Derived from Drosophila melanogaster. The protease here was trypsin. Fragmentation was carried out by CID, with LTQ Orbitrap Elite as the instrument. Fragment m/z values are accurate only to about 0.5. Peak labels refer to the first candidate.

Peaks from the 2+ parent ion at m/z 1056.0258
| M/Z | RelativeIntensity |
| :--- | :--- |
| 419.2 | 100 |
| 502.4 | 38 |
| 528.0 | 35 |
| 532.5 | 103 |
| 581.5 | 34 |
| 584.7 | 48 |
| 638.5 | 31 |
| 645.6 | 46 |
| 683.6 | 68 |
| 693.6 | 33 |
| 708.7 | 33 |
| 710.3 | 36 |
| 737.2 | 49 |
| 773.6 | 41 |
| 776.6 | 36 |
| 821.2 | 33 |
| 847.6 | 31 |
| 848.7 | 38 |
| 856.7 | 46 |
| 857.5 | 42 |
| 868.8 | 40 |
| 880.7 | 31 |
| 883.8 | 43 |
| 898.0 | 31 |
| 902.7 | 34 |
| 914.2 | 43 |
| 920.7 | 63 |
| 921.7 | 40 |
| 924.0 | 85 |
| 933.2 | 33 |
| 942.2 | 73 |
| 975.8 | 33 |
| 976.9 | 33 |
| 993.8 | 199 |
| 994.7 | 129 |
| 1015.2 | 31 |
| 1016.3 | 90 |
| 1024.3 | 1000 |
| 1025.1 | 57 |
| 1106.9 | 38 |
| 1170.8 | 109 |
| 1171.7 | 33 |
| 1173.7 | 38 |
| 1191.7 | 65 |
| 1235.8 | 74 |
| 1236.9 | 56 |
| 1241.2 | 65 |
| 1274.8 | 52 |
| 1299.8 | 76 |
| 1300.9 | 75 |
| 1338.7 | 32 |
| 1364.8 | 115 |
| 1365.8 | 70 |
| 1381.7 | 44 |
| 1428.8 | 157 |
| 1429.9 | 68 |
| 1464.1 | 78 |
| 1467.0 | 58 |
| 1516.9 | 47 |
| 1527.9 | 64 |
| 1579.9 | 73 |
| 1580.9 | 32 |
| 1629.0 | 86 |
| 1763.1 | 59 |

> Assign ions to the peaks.
419.2 -> y4; 532.5 -> y5 +L; 645.6 -> y6 +L; 773.6 -> y7 +Q; 920.7 -> y8 +M[Oxidation]; 1170.8 -> y10 +LH; 1299.8 -> y11 +E; 1428.8 -> y12 +E; 1527.9 -> y13 +V; 821.2 -> y14²⁺ +L; 683.6 -> b6; 1191.7 -> b10; 1338.7 -> b11 +M[Oxidation]; 1579.9 -> b13 +QL; 1173.7 -> b10-H2O; 1763.1 -> b15-NH3; 921.7 -> y8+i; 1171.7 -> y10+i; 1300.9 -> y11+i; 1429.9 -> y12+i; 1580.9 -> b13+i

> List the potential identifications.
#1 GYSYLVEELHM[Oxidation]QLLSNAK	0.99

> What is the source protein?
Protein timeless (tim, P49021), residues 596 to 613.

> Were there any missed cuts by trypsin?
No, none.

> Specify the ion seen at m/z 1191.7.
m/z 1191.7 is labelled b10, which refers to the first 10 residues (GYSYLVEELH), charge 1+.

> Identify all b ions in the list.
b6, b10, b11 and b13.